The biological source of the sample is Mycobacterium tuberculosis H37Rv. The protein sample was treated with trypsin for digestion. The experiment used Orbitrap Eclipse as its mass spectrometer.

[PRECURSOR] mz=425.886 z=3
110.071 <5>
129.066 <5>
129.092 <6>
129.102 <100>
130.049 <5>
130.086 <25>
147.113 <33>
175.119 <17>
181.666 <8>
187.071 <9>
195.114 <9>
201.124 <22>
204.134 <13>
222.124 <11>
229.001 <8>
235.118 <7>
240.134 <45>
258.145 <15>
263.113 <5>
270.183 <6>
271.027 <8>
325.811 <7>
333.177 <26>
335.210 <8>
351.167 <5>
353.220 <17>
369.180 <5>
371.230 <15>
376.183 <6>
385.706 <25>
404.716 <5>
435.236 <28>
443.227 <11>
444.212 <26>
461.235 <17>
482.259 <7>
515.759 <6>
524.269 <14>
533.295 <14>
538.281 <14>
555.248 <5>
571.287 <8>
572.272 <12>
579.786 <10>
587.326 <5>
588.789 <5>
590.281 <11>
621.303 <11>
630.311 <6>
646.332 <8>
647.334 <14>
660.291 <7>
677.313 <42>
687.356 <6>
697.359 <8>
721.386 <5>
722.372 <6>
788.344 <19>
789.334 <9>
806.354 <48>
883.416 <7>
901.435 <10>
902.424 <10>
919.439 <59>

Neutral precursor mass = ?
Neutral mass = 3 × (m/z − 1.00728) = 1274.636 Da.

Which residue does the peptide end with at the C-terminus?
Lysine (K).

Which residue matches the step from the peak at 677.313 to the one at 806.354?
A gap of 129.041 fits glutamate (E), residue mass 129.043.

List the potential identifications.
VEKLESEQGEK (very strong, 99%)

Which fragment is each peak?
129.102: y1-H2O | 919.439: y8 | 806.354: y7 | 677.313: y6 | 147.113: y1 | 444.212: y4-NH3 | 333.177: y3 | 130.086: y1-NH3 | 201.124: a2 | 788.344: y7-H2O | 461.235: y4 | 353.220: int(EKL-H2O) | 371.230: int(EKL) | 258.145: y2-H2O | 524.269: y9++ | 572.272: y5-H2O | 590.281: y5 | 443.227: y4-H2O | 579.786: y10-H2O++ | 901.435: y8-H2O | 789.334: y7-NH3 | 187.071: int(GE) | 660.291: y6-NH3 | 515.759: y9-NH3++ | 588.789: y10++

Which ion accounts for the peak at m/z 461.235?
At m/z 461.235: y4, corresponding to the last 4 residues (QGEK), charge 1+.

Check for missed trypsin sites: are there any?
Missed cleavage count: 1; located after K3.

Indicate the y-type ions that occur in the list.
y1, y3, y4, y5, y6, y7, y8, y9 and y10.

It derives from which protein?
Large ribosomal subunit protein bL21 (rplU, P9WHC3), residues 24 to 34.